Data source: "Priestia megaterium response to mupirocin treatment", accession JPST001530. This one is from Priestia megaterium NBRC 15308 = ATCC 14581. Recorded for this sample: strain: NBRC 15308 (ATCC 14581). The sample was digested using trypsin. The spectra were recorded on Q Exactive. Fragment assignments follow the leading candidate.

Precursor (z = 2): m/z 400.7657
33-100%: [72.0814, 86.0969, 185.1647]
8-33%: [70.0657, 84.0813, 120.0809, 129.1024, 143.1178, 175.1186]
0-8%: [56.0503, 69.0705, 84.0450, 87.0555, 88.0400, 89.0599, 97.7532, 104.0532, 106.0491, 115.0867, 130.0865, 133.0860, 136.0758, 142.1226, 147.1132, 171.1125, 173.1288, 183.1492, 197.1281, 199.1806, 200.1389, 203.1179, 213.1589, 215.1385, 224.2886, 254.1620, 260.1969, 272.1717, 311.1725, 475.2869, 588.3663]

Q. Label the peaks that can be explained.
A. 147.1132 [y1] | 260.1969 [y2] | 475.2869 [y4] | 588.3663 [y5] | 213.1589 [b2] | 129.1024 [y1-H2O] | 130.0865 [y1-NH3] | 185.1647 [a2] | 197.1281 [int LT-H2O] | 215.1385 [int LT] | 72.0814 [imm. V] | 84.0813 [imm. K-NH3] | 86.0969 [imm. L/I] | 87.0555 [imm. N]

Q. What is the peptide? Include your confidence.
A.
- VILTNLK 90%

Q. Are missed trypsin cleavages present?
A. None.